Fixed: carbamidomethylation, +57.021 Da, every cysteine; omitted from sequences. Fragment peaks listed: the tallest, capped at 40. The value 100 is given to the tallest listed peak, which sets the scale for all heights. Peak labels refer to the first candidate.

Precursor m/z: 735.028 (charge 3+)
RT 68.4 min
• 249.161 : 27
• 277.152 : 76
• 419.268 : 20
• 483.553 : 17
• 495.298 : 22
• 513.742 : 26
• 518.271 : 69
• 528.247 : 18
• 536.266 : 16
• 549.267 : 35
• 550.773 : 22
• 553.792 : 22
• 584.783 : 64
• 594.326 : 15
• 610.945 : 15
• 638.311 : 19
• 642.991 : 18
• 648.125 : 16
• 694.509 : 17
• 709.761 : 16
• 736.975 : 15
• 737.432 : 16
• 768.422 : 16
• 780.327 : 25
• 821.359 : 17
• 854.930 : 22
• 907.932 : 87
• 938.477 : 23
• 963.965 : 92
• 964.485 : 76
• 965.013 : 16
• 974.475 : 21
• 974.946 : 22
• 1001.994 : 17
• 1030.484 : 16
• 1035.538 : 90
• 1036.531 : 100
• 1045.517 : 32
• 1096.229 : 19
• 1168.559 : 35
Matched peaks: y8 938.477 | y9 1035.538 | y9²⁺ 518.271 | y10²⁺ 553.792 | y18²⁺ 963.965 | y19²⁺ 1045.517 | b2 277.152 | b11 1168.559 | a2 249.161
Plausible peptides:
1. LYIGNLSENAAPSDLESIFK with a sodium ion in place of a proton (+21.982 Da) (unlocalised), uncertain

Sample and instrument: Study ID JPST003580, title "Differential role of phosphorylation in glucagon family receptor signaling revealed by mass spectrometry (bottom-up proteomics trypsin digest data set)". Species: Homo sapiens. Sample conditions: strain: FreeStyle 293-F; material: cells; treatment: biotinylated GCGR antagonist; dose: 1 µM; time: 10 min. Peptides were produced with trypsin as the protease.